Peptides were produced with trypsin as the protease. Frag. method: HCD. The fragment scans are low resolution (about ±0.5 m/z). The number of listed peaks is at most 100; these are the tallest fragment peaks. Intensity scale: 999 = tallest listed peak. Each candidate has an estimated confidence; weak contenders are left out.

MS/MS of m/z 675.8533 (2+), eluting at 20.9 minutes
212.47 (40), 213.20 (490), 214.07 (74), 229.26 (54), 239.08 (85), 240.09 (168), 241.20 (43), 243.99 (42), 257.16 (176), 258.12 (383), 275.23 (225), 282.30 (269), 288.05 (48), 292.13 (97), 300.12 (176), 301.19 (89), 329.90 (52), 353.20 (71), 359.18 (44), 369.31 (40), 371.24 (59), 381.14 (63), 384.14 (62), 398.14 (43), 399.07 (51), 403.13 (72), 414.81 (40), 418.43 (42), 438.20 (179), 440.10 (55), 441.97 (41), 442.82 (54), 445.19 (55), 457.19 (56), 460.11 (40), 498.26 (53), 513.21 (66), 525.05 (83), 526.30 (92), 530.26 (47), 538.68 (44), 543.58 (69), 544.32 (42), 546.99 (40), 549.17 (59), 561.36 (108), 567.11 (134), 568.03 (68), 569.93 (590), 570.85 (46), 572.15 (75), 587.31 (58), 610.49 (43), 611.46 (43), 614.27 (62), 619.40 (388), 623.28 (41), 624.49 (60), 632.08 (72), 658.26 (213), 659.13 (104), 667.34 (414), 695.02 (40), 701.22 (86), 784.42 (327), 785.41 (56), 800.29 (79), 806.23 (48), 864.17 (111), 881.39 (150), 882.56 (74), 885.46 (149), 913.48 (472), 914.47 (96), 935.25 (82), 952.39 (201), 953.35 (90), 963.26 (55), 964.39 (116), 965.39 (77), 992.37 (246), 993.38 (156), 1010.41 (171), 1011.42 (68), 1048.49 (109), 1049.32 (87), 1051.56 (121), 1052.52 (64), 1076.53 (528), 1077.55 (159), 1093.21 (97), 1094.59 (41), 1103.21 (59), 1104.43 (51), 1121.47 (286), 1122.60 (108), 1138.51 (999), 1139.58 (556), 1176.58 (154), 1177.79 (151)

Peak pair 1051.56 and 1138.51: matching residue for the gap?
A residue mass of 87.03, that of serine (S), matches the observed gap of 86.95.

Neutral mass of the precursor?
The m/z less the proton mass (1.00728), all multiplied by 2, is 1349.692 Da.

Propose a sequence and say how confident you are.
LVSVNRDEYQK
Reliability: firm, 99%

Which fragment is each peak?
b2 (213.20) | y2-H2O (257.16) | y2-NH3 (258.12) | y2 (275.23) | b3-H2O (282.30) | b3 (300.12) | a4 (371.24) | y3 (438.20) | b5 (513.21) | y8^2 (526.30) | y4-H2O (549.17) | y9^2 (569.93) | y10^2 (619.40) | b7 (784.42) | b7 M+1 (785.41) | a8 (885.46) | b8 (913.48) | b8 M+1 (914.47) | y7 (952.39) | y7 M+1 (953.35) | a9 (1048.49) | y8 (1051.56) | y8 M+1 (1052.52) | b9 (1076.53) | b9 M+1 (1077.55) | y9-NH3 (1121.47) | y9-NH3 M+1 (1122.60) | y9 (1138.51) | y9 M+1 (1139.58) | a10 (1176.58)